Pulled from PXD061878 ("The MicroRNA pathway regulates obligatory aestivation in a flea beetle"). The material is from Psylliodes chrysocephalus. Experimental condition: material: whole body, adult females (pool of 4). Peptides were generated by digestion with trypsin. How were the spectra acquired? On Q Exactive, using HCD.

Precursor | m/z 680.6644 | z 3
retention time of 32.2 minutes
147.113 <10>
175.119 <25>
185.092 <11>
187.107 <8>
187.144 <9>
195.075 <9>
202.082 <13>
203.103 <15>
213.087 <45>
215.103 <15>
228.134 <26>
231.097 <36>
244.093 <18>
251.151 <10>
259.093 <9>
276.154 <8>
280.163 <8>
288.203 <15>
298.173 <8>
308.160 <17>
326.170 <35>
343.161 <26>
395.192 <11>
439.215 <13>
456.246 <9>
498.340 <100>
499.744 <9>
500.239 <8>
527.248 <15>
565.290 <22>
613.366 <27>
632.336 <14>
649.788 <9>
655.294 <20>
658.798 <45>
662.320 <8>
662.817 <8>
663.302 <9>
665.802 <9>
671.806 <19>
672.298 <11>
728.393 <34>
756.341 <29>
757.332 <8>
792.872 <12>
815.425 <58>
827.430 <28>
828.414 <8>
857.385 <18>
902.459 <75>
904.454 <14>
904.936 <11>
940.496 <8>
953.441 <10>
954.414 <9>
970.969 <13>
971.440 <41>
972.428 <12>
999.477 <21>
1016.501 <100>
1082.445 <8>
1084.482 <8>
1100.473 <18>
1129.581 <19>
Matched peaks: [(147.113, "y1"), (276.154, "y2"), (439.215, "y3"), (655.294, "y5"), (756.341, "y6"), (857.385, "y7"), (971.440, "y8"), (1100.473, "y9"), (792.872, "y13^2"), (970.969, "y16^2"), (215.103, "b2"), (343.161, "b3"), (456.246, "b4"), (827.430, "b7"), (940.496, "b8"), (954.414, "y8-NH3"), (1082.445, "y9-H2O"), (904.454, "y15-H2O^2"), (904.936, "y15-NH3^2"), (187.107, "a2")]
Potential peptides:
- VDQIKDQIENTTSEYEK (confidence 99%)
Chemical formula: C86H138N22O35
Monoisotopic mass: 2038.9695 Da
Mass error: +0.9 ppm
Cleavages seen: 13 of 16
Protein match: Heat shock protein 60 (PSYICH_LOCUS5793, A0A9P0CME0)
Residues: 371-387
Taxon: Psylliodes chrysocephalus
Precursor neutral mass: 2038.971 Da
Order not fixed by the main ion series: K5-Q7, S13-E14
Likely interfering peptide: ETINSSDDPILR (2+, m/z 680.34): y1 175.119, b2 231.097, y2 288.203, y4 498.340, y5 613.366, y6 728.393, y7 815.425, y8 902.459, y9 1016.501, y10 1129.581